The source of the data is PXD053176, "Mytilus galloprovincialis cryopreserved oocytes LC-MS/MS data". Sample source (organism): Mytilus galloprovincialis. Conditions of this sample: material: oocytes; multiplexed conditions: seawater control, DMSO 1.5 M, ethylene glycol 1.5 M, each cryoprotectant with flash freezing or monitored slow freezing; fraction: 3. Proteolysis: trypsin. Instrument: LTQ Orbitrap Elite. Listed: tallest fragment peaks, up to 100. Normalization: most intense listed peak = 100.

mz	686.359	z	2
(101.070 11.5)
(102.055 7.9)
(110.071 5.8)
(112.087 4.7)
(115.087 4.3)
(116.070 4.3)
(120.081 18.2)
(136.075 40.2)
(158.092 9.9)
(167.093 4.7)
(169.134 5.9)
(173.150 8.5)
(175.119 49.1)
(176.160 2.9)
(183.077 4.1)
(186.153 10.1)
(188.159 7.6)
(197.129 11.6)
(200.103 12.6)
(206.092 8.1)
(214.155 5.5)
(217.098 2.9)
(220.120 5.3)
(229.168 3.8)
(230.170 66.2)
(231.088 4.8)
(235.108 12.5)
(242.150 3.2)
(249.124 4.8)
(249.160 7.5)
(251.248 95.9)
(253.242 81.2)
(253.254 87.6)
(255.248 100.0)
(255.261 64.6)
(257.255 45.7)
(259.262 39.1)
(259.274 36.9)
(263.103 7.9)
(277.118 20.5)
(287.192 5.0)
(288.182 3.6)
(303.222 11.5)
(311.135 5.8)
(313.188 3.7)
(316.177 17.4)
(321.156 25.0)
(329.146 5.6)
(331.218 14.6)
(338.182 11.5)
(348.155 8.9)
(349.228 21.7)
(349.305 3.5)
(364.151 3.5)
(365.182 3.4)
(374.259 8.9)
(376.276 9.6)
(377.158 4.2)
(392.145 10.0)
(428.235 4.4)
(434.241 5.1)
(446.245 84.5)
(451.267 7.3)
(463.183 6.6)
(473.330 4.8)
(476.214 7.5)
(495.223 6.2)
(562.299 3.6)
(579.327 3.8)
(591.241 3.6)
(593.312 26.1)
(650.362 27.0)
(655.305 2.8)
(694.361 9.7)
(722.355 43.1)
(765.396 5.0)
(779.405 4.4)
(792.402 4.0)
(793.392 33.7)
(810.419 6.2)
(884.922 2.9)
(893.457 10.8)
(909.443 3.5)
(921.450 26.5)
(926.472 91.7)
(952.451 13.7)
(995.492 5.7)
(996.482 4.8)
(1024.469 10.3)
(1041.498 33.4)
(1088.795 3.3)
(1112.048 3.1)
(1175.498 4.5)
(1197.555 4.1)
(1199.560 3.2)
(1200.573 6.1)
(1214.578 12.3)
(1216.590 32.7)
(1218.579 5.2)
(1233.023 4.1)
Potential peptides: {"(+229.16)-TN(+0.98)FEAQIYR": "secure, 99%"}
PTMs: a TMT 6/10/11-plex tag on the N-terminus and deamidation on N2; Chemical formula: C59[13C]4H95N14[15N]O19; Theoretical neutral mass: 1370.7033 Da; Bond coverage: 8 of 8; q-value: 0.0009; Residues whose order the peaks leave open: none
Explained peaks: 101.070 immonium Q, 102.055 immonium E, 112.087 immonium R-NH3, 120.081 immonium F, 136.075 immonium Y, 158.092 y1-NH3, 175.119 y1, 230.170 intact tag, 303.222 a1, 311.135 int EAQ-H2O, 313.188 int AQI, 321.156 y2-NH3, 329.146 int EAQ, 331.218 b1, 338.182 y2, 348.155 int FEA, 392.145 int N(+0.98)FE, 428.235 b2-H2O, 434.241 y3-NH3, 446.245 b2, 451.267 y3, 463.183 int N(+0.98)FEA, 476.214 int FEAQ, 562.299 y4-NH3, 579.327 y4, 593.312 b3, 650.362 y5, 694.361 a4, 722.355 b4, 765.396 a5, 779.405 y6, 793.392 b5, 893.457 a6, 909.443 y7-NH3, 921.450 b6, 926.472 y7, 1024.469 y8-NH3, 1041.498 y8